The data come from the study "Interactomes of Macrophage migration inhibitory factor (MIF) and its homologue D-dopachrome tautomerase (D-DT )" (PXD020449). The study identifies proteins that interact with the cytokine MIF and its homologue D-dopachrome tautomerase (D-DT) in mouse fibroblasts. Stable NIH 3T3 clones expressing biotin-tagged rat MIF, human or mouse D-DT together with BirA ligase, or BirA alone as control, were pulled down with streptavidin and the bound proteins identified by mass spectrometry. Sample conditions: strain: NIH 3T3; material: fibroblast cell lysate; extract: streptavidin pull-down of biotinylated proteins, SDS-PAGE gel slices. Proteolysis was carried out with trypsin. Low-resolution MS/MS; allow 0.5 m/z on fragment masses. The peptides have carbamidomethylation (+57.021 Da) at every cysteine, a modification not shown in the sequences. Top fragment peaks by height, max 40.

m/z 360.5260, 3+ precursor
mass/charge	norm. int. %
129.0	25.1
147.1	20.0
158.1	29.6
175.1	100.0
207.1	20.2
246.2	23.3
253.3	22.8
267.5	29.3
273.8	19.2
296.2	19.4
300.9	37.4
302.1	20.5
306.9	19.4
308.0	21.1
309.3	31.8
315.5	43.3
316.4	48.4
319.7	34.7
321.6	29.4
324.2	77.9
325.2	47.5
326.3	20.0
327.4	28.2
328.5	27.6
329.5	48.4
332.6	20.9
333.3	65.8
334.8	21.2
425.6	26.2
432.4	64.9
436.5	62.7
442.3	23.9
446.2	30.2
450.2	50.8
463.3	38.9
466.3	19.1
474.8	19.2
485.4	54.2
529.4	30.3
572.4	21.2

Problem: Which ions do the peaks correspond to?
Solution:
147.1: y1+
333.3: y2+
432.4: y3+
273.8: y4++
309.3: y5++
175.1: b3++
463.3: b4+

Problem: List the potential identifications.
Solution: KYGNANVWK (0.99)

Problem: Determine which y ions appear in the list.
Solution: y1, y2, y3, y4 and y5.

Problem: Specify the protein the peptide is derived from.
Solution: Serine/threonine-protein phosphatase 2A catalytic subunit alpha isoform (Ppp2ca, P63330), residues 136 to 144 (not unique: other genes encoding it, 1).

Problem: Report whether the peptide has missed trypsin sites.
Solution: 1, C-terminal to K1.